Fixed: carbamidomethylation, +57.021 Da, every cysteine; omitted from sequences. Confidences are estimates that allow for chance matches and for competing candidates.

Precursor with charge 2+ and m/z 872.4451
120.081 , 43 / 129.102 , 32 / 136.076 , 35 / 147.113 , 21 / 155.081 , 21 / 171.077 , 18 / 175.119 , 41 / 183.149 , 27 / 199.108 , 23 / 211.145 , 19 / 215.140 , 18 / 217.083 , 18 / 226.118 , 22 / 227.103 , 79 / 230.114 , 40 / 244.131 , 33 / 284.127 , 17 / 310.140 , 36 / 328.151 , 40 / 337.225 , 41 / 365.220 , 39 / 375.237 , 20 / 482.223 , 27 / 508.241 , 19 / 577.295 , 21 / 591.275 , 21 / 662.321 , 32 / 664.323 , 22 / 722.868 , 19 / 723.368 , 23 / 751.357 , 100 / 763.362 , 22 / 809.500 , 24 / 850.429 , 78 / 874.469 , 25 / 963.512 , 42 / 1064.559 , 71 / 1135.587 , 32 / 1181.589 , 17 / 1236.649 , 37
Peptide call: (pyro)-QGLPETATLVSSSDLSR [very high, 99%]
Calculated monoisotopic mass: 1742.8687 Da
Explained intensity: 64%
Source protein: Phospholipid-transporting ATPase (DRS2, A0ABP0DQD1)
Neutral mass: 1742.876 Da
Annotation: 175.119 (y1) | 183.149 (int(LP-28)) | 199.108 (int(PE-28)) | 211.145 (int(LP)) | 215.140 (int(TL)) | 227.103 (int(PE)) | 310.140 (int(PET-18)) | 328.151 (int(PET)) | 375.237 (y3) | 508.241 (b5) | 577.295 (y5) | 591.275 (b6-18) | 662.321 (b7-18) | 664.323 (y6) | 722.868 (y14-18(2+)) | 723.368 (y14-18(2+) 13C) | 751.357 (y7) | 763.362 (b8-18) | 850.429 (y8) | 963.512 (y9) | 1064.559 (y10) | 1135.587 (y11) | 1236.649 (y12)

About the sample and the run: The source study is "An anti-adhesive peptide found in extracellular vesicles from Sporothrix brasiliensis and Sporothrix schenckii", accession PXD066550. Material from Sporothrix sp. was analysed. Protease: trypsin. Instrument: Orbitrap Exploris 480 (fragmentation by HCD).